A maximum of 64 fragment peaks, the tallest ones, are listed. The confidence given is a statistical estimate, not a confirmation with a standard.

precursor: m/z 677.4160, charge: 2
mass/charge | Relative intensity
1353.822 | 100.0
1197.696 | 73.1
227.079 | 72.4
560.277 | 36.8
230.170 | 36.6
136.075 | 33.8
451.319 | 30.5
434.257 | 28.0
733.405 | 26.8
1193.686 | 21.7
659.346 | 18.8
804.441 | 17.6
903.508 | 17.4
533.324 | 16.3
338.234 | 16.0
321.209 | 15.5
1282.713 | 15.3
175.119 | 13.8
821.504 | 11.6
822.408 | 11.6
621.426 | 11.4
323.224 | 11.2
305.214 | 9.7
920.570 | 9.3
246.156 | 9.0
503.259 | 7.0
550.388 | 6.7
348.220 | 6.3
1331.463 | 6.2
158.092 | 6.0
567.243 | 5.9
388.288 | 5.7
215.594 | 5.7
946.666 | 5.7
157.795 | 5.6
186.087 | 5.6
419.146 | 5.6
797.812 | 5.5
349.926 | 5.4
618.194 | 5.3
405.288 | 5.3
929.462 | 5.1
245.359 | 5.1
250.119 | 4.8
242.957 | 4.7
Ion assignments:
451.319 y1
550.388 y2
621.426 y3
821.504 y5
920.570 y6
434.257 b1
533.324 b2
733.405 b4
804.441 b5
903.508 b6
1353.822 parent
305.214 tag ion
Proposed peptides:
#1 (tmtpro)-EVAEAVK(tmtpro) 95%
Modified residues: a TMTpro tag on the N-terminus and a TMTpro tag on K7; Molecular formula: C48[13C]14H106N10[15N]4O18; Calculated mass: 1352.8161 Da; Error: +1.0 ppm; Explained intensity: 37%; Backbone bonds with an ion: 5 of 6; Precursor neutral mass: 1352.817 Da; Order not fixed by the main ion series: A3-E4

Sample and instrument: Digestion was done with trypsin. Acquired on Orbitrap Exploris 480. Peaks come from MaxQuant's processed lists, in which most multiply charged fragments are given as 1+.